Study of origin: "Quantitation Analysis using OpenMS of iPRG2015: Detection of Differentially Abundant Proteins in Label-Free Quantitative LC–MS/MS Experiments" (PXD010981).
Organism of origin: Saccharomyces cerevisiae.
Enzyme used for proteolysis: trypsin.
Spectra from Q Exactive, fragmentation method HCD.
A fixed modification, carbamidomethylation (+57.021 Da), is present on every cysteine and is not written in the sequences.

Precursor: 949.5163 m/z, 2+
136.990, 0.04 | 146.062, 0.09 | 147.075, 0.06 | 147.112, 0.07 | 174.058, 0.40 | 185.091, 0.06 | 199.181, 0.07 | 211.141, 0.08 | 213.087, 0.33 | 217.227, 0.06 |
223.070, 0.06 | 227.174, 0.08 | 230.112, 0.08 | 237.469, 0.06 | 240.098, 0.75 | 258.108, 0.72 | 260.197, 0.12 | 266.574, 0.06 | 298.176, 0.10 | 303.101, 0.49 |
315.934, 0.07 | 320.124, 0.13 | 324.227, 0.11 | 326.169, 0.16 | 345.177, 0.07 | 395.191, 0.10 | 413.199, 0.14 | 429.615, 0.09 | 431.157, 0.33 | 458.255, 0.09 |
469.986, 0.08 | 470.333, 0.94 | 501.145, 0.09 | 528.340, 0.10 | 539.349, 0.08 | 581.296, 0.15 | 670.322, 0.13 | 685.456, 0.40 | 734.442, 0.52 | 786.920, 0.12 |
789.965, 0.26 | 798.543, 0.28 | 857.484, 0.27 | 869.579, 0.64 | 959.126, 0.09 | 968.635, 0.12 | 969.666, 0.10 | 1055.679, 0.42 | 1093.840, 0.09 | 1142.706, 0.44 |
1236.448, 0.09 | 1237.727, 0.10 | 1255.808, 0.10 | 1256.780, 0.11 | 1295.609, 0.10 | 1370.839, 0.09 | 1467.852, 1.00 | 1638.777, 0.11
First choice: (ac)-MEQPDLSSVAISKPLLK
Confidence in the match: 99%
Modified residues: acetylation on the N-terminus; Error: -2.6 ppm; Explained intensity: 78%; Cleavages seen: 14 of 16; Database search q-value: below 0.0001; Source protein: Oxysterol-binding protein homolog 1 (SWH1, P35845); Taxon: Saccharomyces cerevisiae; Residues whose order the peaks leave open: S12-K13, P14-L15
Fragment assignments: {"146.062": "a1", "147.112": "y1", "174.058": "b1", "185.091": "int(PD-CO)", "199.181": "int(LL-CO)", "213.087": "int(PD)", "227.174": "int(LL)", "230.112": "int(EQ-CO)", "240.098": "int(EQ-H2O)", "258.108": "int(EQ)", "260.197": "y2", "303.101": "b2", "324.227": "int(PLL)", "326.169": "int(PDL)", "345.177": "int(SSVA)", "413.199": "int(PDLS)", "431.157": "b3", "470.333": "y4", "528.340": "y10++", "685.456": "y6", "734.442": "y14++", "789.965": "y15-NH3++", "798.543": "y7", "869.579": "y8", "968.635": "y9", "1055.679": "y10", "1142.706": "y11", "1255.808": "y12", "1370.839": "y13", "1467.852": "y14"}